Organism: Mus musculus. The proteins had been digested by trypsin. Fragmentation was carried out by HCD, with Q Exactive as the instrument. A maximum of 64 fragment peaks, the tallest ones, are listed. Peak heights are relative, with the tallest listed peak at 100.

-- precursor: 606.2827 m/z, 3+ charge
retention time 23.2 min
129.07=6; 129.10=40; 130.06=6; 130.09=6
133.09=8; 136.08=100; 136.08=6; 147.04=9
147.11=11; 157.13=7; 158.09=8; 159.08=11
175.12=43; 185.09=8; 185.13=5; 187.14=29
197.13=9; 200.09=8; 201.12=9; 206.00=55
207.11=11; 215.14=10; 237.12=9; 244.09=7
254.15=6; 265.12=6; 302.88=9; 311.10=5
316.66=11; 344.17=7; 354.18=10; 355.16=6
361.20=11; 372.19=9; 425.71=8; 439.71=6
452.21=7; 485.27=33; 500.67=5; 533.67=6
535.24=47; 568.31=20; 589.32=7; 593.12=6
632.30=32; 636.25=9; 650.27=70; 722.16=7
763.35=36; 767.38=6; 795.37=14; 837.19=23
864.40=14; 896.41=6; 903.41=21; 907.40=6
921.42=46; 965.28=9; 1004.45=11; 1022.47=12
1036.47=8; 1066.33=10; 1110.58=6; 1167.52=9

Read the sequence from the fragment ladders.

In neutral form, the 3+ precursor at m/z 606.2827 has a mass of 1815.826 Da.

y ions read from the C-terminal end; the starting point is water plus a proton (19.018):
y1 175.12: +156.10 = R
y2 361.20: +186.08 = W
y 535.24: +174.04 = an unassigned stretch
y 650.27: +115.03 = D
y 763.35: +113.08 = L/I
y 864.40: +101.05 = T
y 921.42: +57.02 = G
y 1022.47: +101.05 = T
From the end of the y ladder to the whole peptide (MH+): 794.36 = an unassigned stretch

From the N-terminus, the b series, with one proton (1.007) as its origin:
b 372.19: +371.18 = an unassigned stretch
b 485.27: +113.08 = L/I
b 632.30: +147.03 = M(+15.99)
b 795.37: +163.07 = Y
b 896.41: +101.04 = T

From these steps alone: <gap 371.18>LM(ox)YTGTLD<gap 174.04>WR. Leu and Ile weigh the same, so both are written L.

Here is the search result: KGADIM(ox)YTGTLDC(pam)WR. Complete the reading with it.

371.18 Da is KGAD, whose residues add up to 371.180.
174.04 Da is C(pam), whose residues add up to 174.046.
The whole peptide comes to 1815.828 Da, against 1815.826 measured.

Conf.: 90%
Fragment ions:
ion	m/z
y1	175.12
y2	361.20
y3	535.24
y4	650.27
y5	763.35
y6	864.40
y7	921.42
y8	1022.47
b4	372.19
b5	485.27
b6	632.30
b6^2+	316.66
b7	795.37
b8	896.41
y1-NH3	158.09
y2-NH3	344.17
y7-H2O	903.41
y7-H2O^2+	452.21
y8-H2O	1004.45
y9-H2O	1167.52
b4-H2O	354.18
b4-NH3	355.16
b6-CH4SO	568.31
b8-H2O^2+	439.71
b10-H2O	1036.47
a7	767.38
internal GA	129.07
internal TG	159.08
internal TL-CO	187.14
internal TL-H2O	197.13
internal TL	215.14
internal YT-CO	237.12
internal GAD	244.09
internal YT	265.12
internal M(ox)Y	311.10
immonium Y	136.08